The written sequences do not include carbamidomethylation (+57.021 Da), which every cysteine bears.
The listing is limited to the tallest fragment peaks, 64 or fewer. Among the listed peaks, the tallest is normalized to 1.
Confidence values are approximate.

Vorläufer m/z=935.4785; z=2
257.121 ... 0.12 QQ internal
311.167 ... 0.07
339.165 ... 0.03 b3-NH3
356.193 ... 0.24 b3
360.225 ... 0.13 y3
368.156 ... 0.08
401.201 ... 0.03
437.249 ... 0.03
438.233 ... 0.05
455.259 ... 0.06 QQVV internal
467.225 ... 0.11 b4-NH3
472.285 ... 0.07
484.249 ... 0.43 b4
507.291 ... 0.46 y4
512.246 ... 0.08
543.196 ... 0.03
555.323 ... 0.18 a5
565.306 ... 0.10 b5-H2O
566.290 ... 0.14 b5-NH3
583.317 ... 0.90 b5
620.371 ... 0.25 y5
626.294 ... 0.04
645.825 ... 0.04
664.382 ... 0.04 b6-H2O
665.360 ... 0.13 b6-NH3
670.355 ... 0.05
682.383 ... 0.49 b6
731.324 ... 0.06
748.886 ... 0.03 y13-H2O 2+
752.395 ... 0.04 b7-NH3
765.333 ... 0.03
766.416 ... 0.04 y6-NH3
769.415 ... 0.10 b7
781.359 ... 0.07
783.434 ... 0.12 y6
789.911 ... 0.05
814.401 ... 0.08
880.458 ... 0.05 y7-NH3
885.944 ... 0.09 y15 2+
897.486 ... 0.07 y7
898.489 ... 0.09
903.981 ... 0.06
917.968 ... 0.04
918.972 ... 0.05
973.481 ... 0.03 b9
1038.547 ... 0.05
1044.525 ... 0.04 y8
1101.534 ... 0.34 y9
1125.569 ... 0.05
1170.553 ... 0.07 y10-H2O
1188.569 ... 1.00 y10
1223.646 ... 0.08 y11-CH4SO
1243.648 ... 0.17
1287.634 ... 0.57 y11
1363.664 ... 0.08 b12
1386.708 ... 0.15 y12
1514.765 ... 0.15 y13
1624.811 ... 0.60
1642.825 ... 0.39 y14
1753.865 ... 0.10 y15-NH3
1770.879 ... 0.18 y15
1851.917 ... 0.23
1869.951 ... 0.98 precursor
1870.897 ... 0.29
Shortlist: {"VQQQVVSGM(ox)NYIFNVK": "99%"}
Modifications: oxidation on M9
Elemental formula: C83H132N22O25S
Precursor error: -1.6 ppm
Intensity explained: 77%
Bonds covered: 13 of 15
Protein match: Cystatin-like (LOC113107348, A0A6P6Q021)
Location: 64-79
Neutral mass: 1868.942 Da
Order not fixed by the main ion series: N14-K16

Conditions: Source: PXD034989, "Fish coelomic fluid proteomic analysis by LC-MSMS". Proteins were digested with trypsin. Measurements were performed with timsTOF Pro as the instrument.